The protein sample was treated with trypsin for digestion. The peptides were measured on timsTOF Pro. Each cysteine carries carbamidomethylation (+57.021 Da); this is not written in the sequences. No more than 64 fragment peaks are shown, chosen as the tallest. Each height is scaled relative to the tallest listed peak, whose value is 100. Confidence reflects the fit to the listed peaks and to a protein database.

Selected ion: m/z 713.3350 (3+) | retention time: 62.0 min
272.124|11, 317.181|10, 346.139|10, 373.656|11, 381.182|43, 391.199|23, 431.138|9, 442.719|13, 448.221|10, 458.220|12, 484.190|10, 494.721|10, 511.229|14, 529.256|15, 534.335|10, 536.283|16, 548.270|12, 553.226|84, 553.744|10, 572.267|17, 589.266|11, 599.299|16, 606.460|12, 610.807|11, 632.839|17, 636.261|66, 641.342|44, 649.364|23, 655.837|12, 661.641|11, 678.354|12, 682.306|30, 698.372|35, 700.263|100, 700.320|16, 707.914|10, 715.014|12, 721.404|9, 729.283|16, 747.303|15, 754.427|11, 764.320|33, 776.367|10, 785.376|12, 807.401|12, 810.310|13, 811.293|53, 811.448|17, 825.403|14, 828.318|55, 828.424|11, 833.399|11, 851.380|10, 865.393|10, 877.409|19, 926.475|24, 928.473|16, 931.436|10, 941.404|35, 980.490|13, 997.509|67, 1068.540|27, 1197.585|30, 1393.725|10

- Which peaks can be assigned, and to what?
  272.124: int AAE; 317.181: y3-CH4SO; 381.182: y3; 391.199: b3; 511.229: b4-NH3; 553.226: y5; 599.299: b11 2+; 636.261: y6-CH4SO; 641.342: b5; 655.837: b12 2+; 698.372: b6; 700.263: y6; 764.320: y7-CH4SO; 810.310: y7-H2O; 811.293: y7-NH3; 811.448: b7; 828.318: y7; 865.393: y16-H2O 2+; 877.409: y8-CH4SO; 926.475: b8; 941.404: y8; 980.490: b9-NH3; 997.509: b9; 1068.540: b10; 1197.585: b11

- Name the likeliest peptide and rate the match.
  - NYLHIGIDAAELQM[+15.9949]GDSM[+15.9949]K	99%